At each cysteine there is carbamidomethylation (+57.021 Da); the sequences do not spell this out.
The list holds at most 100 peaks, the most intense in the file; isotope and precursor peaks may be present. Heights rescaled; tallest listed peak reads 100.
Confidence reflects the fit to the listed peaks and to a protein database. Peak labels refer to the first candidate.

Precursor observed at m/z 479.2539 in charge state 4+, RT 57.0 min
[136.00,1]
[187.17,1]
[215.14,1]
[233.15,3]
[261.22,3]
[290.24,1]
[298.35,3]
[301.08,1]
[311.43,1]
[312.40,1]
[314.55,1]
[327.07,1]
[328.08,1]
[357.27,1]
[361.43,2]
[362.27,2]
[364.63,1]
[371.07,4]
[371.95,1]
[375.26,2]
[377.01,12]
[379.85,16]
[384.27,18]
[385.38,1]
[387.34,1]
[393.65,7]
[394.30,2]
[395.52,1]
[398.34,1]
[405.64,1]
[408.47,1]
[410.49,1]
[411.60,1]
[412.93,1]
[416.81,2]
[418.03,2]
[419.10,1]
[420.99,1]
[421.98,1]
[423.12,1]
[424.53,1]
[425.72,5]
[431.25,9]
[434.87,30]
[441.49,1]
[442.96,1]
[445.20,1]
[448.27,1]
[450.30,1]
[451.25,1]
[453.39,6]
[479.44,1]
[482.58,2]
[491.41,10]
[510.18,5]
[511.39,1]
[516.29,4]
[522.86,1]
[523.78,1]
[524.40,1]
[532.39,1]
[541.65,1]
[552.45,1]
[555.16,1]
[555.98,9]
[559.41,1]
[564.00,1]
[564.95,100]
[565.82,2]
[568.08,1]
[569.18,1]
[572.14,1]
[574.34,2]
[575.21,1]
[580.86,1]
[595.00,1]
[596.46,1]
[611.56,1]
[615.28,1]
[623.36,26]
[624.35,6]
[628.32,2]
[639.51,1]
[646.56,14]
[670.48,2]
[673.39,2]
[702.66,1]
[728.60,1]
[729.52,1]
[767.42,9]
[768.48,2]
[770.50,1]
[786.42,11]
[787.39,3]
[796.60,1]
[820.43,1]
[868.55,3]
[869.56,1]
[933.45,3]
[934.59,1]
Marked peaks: 375.26 y3, 767.42 y7, 384.27 y7++, 868.55 y8, 434.87 y8++, 491.41 y9++, 564.95 y10++, 377.01 y10+++, 646.56 y11++, 431.25 y11+++, 510.18 b4, 623.36 b5, 786.42 b6, 393.65 b6++, 933.45 b7, 574.34 b9++, 233.15 b2-H2O, 624.35 b5 isotope, 768.48 y7 isotope, 787.39 b6 isotope, 869.56 y8 isotope, 934.59 b7 isotope
Candidate: IHVCLYFITPTGHS(fo)LK (prob. 85%)
Calculated mass: 1912.9869 Da
Share of listed intensity explained: 69%
Bond coverage: 7 of 15
Neutral mass: 1912.986 Da
Order taken from the database: I1-C4, P10-H13, S14-K16

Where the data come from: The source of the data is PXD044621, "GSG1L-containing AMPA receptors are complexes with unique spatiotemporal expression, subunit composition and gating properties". Biological source: Rattus norvegicus. The sample: material: brain membranes; extract: affinity purified protein complexes, in-gel tryptic digest. Proteins were subjected to digestion with trypsin. Data acquired on LTQ Orbitrap Elite. Fragment masses are of low resolution, good to about 0.5 m/z.